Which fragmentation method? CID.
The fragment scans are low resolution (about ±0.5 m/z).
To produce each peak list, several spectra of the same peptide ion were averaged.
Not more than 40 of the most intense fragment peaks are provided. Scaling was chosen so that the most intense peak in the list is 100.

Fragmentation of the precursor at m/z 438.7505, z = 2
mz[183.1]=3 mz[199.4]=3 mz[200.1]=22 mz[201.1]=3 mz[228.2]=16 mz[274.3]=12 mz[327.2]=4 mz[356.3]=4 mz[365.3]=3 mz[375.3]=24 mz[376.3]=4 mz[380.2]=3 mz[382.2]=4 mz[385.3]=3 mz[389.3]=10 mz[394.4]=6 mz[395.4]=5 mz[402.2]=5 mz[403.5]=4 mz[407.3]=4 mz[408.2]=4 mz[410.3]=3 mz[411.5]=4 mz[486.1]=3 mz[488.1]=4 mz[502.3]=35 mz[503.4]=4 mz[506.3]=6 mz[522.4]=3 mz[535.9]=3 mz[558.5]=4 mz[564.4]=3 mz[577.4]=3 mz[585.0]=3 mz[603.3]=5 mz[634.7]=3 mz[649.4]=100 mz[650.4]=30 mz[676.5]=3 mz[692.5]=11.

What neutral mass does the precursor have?
With 1.00728 as the proton mass, (m/z − 1.00728) × 2 = 875.486 Da.

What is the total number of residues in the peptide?
Length: 7 residues.

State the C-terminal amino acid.
R = arginine.

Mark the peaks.
274.3 -> y2; 389.3 -> y3; 502.3 -> y4; 649.4 -> y5; 228.2 -> b2; 375.3 -> b3; 603.3 -> b5; 200.1 -> a2; 376.3 -> b3 13C; 503.4 -> y4 13C; 650.4 -> y5 13C

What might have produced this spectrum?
{"NLFIDVR": 0.99}